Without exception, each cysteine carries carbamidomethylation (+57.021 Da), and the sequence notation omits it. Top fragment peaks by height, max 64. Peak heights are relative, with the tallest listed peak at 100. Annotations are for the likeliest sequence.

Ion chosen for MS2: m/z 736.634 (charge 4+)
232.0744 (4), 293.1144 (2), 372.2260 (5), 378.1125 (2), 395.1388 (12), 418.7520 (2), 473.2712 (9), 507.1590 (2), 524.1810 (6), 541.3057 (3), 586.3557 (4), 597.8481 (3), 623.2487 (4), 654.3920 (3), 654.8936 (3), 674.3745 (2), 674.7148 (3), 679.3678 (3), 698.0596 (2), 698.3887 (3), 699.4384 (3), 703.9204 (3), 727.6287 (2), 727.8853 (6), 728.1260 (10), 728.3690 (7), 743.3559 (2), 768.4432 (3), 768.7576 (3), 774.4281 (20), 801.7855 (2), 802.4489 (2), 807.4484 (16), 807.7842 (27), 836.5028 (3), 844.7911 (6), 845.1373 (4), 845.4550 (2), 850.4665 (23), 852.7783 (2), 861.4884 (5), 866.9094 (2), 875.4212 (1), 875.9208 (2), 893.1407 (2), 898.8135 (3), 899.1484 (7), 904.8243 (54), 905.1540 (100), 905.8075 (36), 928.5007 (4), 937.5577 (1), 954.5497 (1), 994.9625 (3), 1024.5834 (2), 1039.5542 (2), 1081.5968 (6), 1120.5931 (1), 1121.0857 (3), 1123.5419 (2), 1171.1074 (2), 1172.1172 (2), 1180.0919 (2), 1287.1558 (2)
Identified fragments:
| m/z | ion |
|---|---|
| 372.23 | y3 +PQK |
| 473.27 | y4 +T |
| 586.36 | y5 +L |
| 699.44 | y6 +I |
| 836.50 | y7 +H |
| 418.75 | y7 2+ |
| 937.56 | y8 +T |
| 1024.58 | y9 +S |
| 1081.60 | y10 +G |
| 541.31 | y10 2+ |
| 597.85 | y11 2+ +I |
| 654.39 | y12 2+ +L |
| 703.92 | y13 2+ +V |
| 768.44 | y14 2+ +E |
| 861.49 | y15 2+ +W |
| 674.37 | y18 3+ +NGK |
| 698.06 | y19 3+ +A |
| 774.43 | y21 3+ +TQ |
| 807.45 | y22 3+ +V |
| 850.47 | y23 3+ +E |
| 904.82 | y24 3+ +Y |
| 928.50 | y25 3+ +A |
| 232.07 | b2 +CA |
| 395.14 | b3 +Y |
| 524.18 | b4 +E |
| 623.25 | b5 +V |
| 875.42 | b15 2+ |
| 866.91 | b15-NH3 2+ |
| 293.11 | int YE |
| 654.89 | y12 2+ isotope |
| 674.71 | y18 3+ isotope |
| 698.39 | y19 3+ isotope |
| 807.78 | y22 3+ isotope |
| 875.92 | b15 2+ isotope |
| 905.15 | y24 3+ isotope |
Matches:
* CAYEVTQANGKWEVLIGSTHILTPQK, high
Modified residues: only the fixed ones
Elemental formula: C131H207N35O40S
Theoretical neutral mass: 2942.4960 Da
Intensity explained: 74%
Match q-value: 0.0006
Source protein: Syntaxin-binding protein 1 (Stxbp1, O08599)
Taxon: Mus musculus
Measured neutral mass: 2942.507 Da

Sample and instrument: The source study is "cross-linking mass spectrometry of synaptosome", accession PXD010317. Sample from Mus musculus. Experimental condition: run type: fraction series; strain: C57BL/6; material: cerebellum; extract: synaptosome fraction; treatment: DSSO cross-linking; fraction: SCX fraction 17. The proteins underwent trypsin digestion. Recorded with CID fragmentation (instrument: LTQ Orbitrap Elite).